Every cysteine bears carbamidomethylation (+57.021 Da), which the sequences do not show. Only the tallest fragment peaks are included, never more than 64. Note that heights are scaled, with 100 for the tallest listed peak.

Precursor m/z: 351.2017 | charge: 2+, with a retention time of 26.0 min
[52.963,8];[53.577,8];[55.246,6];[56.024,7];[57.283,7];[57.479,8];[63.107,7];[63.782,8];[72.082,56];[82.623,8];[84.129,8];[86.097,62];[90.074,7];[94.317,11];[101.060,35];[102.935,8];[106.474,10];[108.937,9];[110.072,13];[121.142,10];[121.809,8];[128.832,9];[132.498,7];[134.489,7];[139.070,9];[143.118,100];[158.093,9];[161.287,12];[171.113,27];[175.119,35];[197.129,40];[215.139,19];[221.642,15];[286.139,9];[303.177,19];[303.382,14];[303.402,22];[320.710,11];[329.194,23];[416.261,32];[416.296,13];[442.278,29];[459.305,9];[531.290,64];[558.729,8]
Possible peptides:
1. AVDIAGR 95%
Chemical formula: C29H52N10O10
Calculated mass: 700.3868 Da
Mass error: +2.9 ppm
Protein: Probable transcription termination protein NusA (nusA, A0A2L1CBV4)
Protein positions: 124-130
Precursor neutral mass: 700.389 Da
Order not shown by the fragments: A1-V2, A5-G6
Annotation:
- imm(V), 72.082
- imm(L/I), 86.097
- a(2), 143.118
- y(1)-NH3, 158.093
- b(2), 171.113
- y(1), 175.119
- b(3), 286.139
- y(3), 303.177
- y(4), 416.261
- y(5), 531.290

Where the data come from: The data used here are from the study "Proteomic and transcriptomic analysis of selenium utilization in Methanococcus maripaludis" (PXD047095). Sample species: Methanococcus maripaludis. Sample conditions: strain: JJ (DSM 2067); genome: CP026606; material: cells; medium: McSe medium. Proteins were proteolysed with trypsin. How were the spectra acquired? On Q Exactive, using HCD.